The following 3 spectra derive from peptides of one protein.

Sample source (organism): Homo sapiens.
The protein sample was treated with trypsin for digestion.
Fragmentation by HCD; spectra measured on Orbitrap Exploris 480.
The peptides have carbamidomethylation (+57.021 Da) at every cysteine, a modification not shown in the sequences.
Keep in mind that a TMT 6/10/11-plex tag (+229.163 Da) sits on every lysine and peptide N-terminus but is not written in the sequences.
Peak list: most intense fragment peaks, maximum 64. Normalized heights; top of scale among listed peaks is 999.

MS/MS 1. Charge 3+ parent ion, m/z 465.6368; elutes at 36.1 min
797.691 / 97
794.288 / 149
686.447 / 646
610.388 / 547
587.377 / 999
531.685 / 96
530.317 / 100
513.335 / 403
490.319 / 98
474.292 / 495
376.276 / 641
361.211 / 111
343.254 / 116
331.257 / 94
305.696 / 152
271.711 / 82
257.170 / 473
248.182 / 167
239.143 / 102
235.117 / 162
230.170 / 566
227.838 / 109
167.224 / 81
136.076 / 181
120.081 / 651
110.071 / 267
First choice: MLIVVPHK (confidence 99%)
Annotated peaks: 110.071 (H immonium), 230.170 (tag ion), 235.117 (PH internal), 257.170 (y2^2), 305.696 (y3^2), 361.211 (b1), 376.276 (y1), 474.292 (b2), 513.335 (y2), 587.377 (b3), 610.388 (y3), 686.447 (b4)

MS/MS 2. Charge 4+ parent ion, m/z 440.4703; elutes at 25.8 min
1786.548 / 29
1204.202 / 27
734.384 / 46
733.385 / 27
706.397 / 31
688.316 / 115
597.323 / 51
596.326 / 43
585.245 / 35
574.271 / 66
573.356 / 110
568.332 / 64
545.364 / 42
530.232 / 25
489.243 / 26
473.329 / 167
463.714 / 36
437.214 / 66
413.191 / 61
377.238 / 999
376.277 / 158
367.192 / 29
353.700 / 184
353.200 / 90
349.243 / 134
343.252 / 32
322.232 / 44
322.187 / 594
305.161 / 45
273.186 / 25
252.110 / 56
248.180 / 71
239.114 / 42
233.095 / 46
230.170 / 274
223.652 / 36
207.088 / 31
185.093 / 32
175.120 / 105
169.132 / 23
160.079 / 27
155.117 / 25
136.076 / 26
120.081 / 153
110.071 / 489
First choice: FPVEMTHNHN(+0.98)FR (confidence 99%)
Annotated peaks: 110.071 (H immonium), 120.081 (F immonium), 175.120 (y1), 230.170 (tag ion), 233.095 (MT internal), 239.114 (TH internal), 252.110 (HN internal), 305.161 (y2-17), 322.187 (y2), 349.243 (a1), 377.238 (b1), 413.191 (y6^2), 437.214 (y3), 463.714 (y7^2), 545.364 (a3), 573.356 (b3), 574.271 (y4), 585.245 (y9-17^2), 688.316 (y5)

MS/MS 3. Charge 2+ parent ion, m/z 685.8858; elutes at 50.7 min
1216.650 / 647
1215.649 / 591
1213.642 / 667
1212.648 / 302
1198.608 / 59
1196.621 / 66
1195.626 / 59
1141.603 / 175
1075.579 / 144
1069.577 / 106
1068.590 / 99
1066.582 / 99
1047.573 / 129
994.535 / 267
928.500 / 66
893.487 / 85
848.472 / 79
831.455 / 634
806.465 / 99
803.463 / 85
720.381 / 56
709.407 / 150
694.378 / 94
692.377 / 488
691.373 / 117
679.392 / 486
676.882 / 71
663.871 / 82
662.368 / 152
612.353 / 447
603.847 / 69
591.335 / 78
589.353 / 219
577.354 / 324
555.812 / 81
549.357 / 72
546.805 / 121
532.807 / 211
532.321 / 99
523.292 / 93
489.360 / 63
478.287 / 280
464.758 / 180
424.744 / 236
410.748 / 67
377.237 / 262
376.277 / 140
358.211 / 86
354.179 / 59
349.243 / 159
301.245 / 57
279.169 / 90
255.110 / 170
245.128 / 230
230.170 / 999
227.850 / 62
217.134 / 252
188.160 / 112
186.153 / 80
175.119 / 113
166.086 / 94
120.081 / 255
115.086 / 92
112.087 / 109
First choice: FTVDRPFLF (confidence 99%)
Annotated peaks: 112.087 (R-17 immonium), 120.081 (F immonium), 166.086 (y1), 230.170 (tag ion), 279.169 (y2), 349.243 (a1), 358.211 (PFL internal), 377.237 (b1), 424.744 (b5^2), 464.758 (b6-17^2), 478.287 (b2), 523.292 (y4), 546.805 (b7^2), 549.357 (a3), 577.354 (b3), 662.368 (y5-17), 676.882 (parent-18^2), 679.392 (y5), 692.377 (b4), 831.455 (b5-17), 848.472 (b5), 893.487 (y7), 928.500 (b6-17), 994.535 (y8), 1075.579 (b7-17)

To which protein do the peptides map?
Heparin cofactor 2 (SERPIND1, P05546).

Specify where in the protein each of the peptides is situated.
FPVEMTHNHNFR (303-314), MLIVVPHK (355-362), FTVDRPFLF (469-477).

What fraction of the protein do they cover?
Residues covered: 29; residues in the protein: 499; coverage: 6%.